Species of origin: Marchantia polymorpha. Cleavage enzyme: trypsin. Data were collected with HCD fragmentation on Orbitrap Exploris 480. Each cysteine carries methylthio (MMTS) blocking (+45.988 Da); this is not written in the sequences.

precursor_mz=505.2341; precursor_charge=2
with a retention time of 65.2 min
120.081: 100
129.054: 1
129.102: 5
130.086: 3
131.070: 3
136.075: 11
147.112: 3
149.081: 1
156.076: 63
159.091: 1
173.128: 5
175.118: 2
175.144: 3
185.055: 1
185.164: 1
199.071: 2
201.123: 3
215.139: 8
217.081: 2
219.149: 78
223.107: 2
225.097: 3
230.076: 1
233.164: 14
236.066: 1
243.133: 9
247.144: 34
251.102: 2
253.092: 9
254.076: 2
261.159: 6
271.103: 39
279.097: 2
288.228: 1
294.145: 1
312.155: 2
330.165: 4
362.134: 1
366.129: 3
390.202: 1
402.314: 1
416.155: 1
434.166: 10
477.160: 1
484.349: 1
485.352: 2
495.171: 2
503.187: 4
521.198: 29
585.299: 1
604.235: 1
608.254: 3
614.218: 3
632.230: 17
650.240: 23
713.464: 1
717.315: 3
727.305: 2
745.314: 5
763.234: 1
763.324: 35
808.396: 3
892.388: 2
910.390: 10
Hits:
1) VFLESYDH [0.99]
Modified residues: none; Molecular formula: C47H64N10O15; Precursor error: -1.6 ppm; Explained intensity: 88%; Bond coverage: 7 of 7; Observed mass: 1008.454 Da; Residues the ladder does not order: none
Peak annotations: imm. F = 120.08, imm. Y = 136.08, y1 = 156.08, ES-H2O internal = 199.07, LE-CO internal = 215.14, ES internal = 217.08, a2 = 219.15, SY-CO internal = 223.11, FL-CO internal = 233.16, LE internal = 243.13, b2 = 247.14, SY internal = 251.10, y2-H2O = 253.09, FL internal = 261.16, y2 = 271.10, YD internal = 279.10, LES-H2O internal = 312.16, LES internal = 330.17, SYD internal = 366.13, FLE internal = 390.20, y3-H2O = 416.16, y3 = 434.17, ESYD internal = 495.17, y4-H2O = 503.19, y4 = 521.20, y5-H2O = 632.23, y5 = 650.24, y6-H2O = 745.31, y6 = 763.32, y7-H2O = 892.39, y7 = 910.39